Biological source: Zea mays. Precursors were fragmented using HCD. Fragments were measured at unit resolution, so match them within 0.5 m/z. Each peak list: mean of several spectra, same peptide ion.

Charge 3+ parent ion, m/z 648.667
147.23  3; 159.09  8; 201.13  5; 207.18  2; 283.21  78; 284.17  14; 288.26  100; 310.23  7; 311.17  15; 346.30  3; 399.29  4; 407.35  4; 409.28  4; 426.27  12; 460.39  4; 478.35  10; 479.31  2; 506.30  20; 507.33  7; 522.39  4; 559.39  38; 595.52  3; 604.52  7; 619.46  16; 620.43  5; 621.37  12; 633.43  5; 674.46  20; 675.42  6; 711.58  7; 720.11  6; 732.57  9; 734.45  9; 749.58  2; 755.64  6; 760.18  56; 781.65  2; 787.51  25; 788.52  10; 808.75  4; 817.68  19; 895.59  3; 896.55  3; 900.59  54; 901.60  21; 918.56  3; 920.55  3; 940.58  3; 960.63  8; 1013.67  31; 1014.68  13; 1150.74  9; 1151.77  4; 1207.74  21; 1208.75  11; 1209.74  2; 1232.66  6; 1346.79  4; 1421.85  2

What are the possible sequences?
FYDPDVGHILLDGVDIR 0.99

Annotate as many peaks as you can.
283.21 a2
288.26 y2
311.17 b2
426.27 b3
506.30 b4-NH3
559.39 y5
595.52 y11-H2O^2
604.52 y11^2
674.46 y6
675.42 y6+i
711.58 y13^2
760.18 y14^2
787.51 y7
788.52 y7+i
817.68 y15^2
900.59 y8
901.60 y8+i
1013.67 y9
1014.68 y9+i
1150.74 y10
1151.77 y10+i
1207.74 y11
1208.75 y11+i
1421.85 y13